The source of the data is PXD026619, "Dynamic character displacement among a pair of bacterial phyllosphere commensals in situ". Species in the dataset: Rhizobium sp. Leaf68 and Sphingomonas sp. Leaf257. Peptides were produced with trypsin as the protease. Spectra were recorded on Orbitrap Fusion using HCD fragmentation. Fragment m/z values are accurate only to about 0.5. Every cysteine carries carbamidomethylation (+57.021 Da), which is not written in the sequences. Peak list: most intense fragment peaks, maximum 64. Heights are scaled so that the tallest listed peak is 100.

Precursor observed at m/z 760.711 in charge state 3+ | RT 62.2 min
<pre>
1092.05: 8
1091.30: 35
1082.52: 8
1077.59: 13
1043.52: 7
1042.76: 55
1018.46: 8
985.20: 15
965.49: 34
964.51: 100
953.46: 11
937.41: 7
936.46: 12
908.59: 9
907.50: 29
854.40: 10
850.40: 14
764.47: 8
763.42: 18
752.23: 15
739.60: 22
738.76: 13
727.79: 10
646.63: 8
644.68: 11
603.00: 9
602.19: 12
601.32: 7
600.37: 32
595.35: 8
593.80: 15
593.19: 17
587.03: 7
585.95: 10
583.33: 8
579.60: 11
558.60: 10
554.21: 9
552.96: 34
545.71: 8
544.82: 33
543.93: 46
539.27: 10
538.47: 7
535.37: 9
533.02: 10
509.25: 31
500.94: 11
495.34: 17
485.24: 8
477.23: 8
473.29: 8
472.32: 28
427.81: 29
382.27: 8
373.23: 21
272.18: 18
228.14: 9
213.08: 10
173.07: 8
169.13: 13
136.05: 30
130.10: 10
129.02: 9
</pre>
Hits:
- VPDANRWNYSIGGSYQVTPR | 99%
Modified residues: none
From protein: Outer membrane protein transport protein (N4G62_05460, A0ABU5LNF4)
Neutral mass: 2279.111 Da
Residues the ladder does not order: A4-N5, R6-N8, Y9-S10, P19-R20
Peak identities:
* 272.18 = y2
* 373.23 = y3
* 472.32 = y4
* 600.37 = y5
* 763.42 = y6
* 382.27 = y6^2
* 850.40 = y7
* 907.50 = y8
* 964.51 = y9
* 1077.59 = y10
* 539.27 = y10^2
* 595.35 = y15^3
* 985.20 = y17^2
* 1042.76 = y18^2
* 1091.30 = y19^2
* 727.79 = y19^3
* 953.46 = b8
* 477.23 = b8^2
* 602.19 = b10^2
* 936.46 = b8-17
* 169.13 = a2
* 136.05 = imm. Y
* 473.29 = y4 M+1
* 601.32 = y5 M+1
* 764.47 = y6 M+1
* 908.59 = y8 M+1
* 937.41 = b8-17 M+1
* 965.49 = y9 M+1